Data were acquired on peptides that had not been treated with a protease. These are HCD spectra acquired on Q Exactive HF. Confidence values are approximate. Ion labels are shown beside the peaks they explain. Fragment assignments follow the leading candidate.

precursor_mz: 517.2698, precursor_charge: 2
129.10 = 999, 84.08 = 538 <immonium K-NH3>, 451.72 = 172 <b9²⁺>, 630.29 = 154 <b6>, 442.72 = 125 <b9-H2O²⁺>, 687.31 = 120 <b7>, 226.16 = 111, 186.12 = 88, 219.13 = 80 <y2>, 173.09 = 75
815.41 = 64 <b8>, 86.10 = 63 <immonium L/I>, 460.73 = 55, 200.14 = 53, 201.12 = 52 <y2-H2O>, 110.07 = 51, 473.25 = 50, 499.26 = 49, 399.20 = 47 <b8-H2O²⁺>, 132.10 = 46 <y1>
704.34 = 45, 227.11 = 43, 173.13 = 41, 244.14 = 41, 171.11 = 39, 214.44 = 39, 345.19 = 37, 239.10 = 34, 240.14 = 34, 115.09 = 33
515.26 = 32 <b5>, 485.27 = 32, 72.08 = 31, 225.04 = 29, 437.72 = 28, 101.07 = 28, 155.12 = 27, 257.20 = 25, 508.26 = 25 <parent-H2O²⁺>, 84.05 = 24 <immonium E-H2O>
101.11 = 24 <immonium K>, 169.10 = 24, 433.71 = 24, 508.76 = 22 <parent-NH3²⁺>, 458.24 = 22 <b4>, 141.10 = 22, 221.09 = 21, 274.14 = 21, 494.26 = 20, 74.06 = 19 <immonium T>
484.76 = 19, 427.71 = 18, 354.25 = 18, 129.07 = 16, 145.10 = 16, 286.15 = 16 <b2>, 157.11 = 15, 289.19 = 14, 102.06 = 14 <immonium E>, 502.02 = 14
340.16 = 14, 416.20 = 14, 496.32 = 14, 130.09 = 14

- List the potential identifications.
  RETAGDGKSI
ID confidence: 0.99

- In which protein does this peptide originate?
  Proliferation marker protein Ki-67 (MKI67, P46013), residues 2030 to 2039.

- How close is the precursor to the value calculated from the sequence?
  Compared with the calculated m/z (517.2673), the error amounts to +4.9 ppm.

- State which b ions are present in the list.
  b2, b4, b5, b6, b7, b8 and b9.

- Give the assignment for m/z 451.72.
  The annotation at m/z 451.72 is b9²⁺, which stands for the first 9 residues (RETAGDGKS), charge 2+.